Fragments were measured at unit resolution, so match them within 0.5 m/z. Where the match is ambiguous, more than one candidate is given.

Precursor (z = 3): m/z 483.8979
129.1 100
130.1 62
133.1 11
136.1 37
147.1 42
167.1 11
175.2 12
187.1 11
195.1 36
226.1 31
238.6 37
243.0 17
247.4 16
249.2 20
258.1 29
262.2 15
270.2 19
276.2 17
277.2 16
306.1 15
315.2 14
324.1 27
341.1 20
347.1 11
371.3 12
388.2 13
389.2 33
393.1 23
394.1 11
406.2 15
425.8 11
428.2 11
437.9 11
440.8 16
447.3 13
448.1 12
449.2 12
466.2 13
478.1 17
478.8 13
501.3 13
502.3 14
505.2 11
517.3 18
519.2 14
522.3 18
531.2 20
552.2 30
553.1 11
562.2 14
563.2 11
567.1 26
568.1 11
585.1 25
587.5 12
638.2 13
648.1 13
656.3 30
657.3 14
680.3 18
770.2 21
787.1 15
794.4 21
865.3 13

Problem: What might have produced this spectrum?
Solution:
1. HGEC[Carbamidomethyl]TANKYLEK (99%)

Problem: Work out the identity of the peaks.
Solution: 147.1 y1; 276.2 y2; 389.2 y3; 552.2 y4; 680.3 y5; 794.4 y6; 324.1 b3; 585.1 b5; 656.3 b6; 770.2 b7; 531.2 b9++; 129.1 y1-H2O; 258.1 y2-H2O; 306.1 b3-H2O; 567.1 b5-H2O; 638.2 b6-H2O; 167.1 a2; 195.1 b2 or y3++; 478.1 prec-H2O+++; 136.1 imm(Y); 553.1 y4 iso1; 568.1 b5-H2O iso1; 657.3 b6 iso1